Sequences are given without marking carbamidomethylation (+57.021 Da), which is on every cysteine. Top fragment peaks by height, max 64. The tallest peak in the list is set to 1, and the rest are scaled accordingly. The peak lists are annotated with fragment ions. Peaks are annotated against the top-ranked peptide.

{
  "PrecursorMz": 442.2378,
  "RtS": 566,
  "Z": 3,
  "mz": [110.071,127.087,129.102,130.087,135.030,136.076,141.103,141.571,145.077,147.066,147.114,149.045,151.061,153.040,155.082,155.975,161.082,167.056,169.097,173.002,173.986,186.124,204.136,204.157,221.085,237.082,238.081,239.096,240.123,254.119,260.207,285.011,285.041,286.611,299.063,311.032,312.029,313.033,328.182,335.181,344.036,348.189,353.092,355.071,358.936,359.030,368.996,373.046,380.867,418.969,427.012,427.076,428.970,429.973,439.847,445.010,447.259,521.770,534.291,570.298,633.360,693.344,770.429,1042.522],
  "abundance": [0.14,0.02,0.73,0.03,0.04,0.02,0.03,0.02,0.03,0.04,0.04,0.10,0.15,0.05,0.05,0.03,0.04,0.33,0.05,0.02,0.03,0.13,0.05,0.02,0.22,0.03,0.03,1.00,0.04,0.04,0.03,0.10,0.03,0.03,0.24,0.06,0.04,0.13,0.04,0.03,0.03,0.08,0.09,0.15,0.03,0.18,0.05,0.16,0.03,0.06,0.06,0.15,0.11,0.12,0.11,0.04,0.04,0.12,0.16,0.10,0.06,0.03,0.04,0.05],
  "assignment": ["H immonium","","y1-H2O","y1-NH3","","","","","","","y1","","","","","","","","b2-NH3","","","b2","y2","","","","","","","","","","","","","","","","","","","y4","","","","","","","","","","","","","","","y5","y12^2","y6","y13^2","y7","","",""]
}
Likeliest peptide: GKPGGGTHVSVGSGK
Confidence: 0.99
Other candidates: none close
Mods: none
Theoretical neutral mass: 1323.6895 Da
Mass error: +1.6 ppm
Share of listed intensity explained: 27%
Bond coverage: 8 of 14
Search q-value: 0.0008
Precursor neutral mass: 1323.692 Da
Order not fixed by the main ion series: G1-K2, G4-H8, G12-S13

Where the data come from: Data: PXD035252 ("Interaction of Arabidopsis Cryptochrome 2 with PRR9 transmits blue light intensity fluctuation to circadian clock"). Source species: Arabidopsis thaliana. The sample: genotype: PRR9:PRR9-GFP transgenic; material: seedlings; treatment: blue light 40 µmol m-2 s-1; time: 5 h blue light from ZT0 (ZT5); medium: MS medium with 3% sucrose; extract: GFP-Trap immunoprecipitation of PRR9-GFP, on-bead trypsin digest. Peptides were produced with trypsin as the protease. The fragmentation method was HCD, and the measurements were made on Orbitrap Fusion Lumos.